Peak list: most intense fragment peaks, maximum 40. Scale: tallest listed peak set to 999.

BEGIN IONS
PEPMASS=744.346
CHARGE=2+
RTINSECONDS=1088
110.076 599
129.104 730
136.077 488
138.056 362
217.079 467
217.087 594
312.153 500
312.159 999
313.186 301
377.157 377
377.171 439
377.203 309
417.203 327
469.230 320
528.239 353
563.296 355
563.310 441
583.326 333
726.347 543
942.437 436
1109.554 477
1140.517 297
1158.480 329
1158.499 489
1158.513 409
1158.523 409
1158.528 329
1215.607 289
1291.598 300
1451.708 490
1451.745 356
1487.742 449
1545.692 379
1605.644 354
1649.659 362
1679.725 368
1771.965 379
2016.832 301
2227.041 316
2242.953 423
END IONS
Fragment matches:
mz,ion
136.077,imm(Y)
217.079,b2
312.153,b3-H2O
417.203,b4
528.239,b5-H2O
563.310,y5
726.347,y6
942.437,y8
1140.517,y10-H2O
1158.513,y10
Candidate sequences:
- DTLSEESYKDSTL (prob. 0.99)
PTMs: none
Elemental formula: C62H98N14O28
Calculated monoisotopic mass: 1486.6675 Da
Bond coverage: 6 of 12
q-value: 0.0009
Measured neutral mass: 1486.677 Da

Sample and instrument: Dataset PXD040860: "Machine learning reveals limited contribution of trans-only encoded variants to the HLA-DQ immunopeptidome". Sample from Homo sapiens. Recorded for this sample: run type: fraction series; strain: IHW09100; material: HLA-homozygous B lymphoblastoid cells; medium: RPMI with 15% fetal bovine serum and sodium pyruvate; extract: HLA-DQ-bound peptides (SPVL3 antibody affinity eluate); fraction: RP-HPLC fraction 19. The workflow contained no protease digestion step. MS/MS acquired on TripleTOF 5600.